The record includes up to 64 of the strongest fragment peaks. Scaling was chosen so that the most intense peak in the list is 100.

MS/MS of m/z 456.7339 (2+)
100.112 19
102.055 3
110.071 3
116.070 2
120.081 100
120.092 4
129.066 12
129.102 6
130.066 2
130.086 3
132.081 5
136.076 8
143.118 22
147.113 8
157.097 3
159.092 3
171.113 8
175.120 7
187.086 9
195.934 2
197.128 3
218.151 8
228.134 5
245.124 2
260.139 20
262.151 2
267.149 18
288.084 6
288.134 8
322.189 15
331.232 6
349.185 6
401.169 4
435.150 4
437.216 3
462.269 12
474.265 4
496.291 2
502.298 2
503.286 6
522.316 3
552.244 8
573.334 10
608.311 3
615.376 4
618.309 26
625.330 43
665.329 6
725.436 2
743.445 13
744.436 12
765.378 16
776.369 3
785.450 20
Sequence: TWYLSSR, probability 99%
Modifications: none
Calculated monoisotopic mass: 911.4501 Da
Precursor error: +3.4 ppm
Intensity explained: 21%
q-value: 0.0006
Taxon: Mus musculus
Measured neutral mass: 911.453 Da
Order not shown by the fragments: T1-W2
Interpreted peaks:
  175.120 y1
  262.151 y2
  349.185 y3
  462.269 y4
  625.330 y5
  288.134 b2
  245.124 y2-NH3
  608.311 y5-NH3
  260.139 a2
  136.076 imm Y
  159.092 imm W
Probable second peptide in the scan: FFDGDLAK, 2+, precursor 456.73. Ions: y1 147.113, y2 218.151, y3 331.232, y5 503.286, y6 618.309, y7 765.378

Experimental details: The sample is from Mus musculus. Protease: trypsin. The instrument in this experiment was Orbitrap Exploris 480; ions were fragmented by HCD.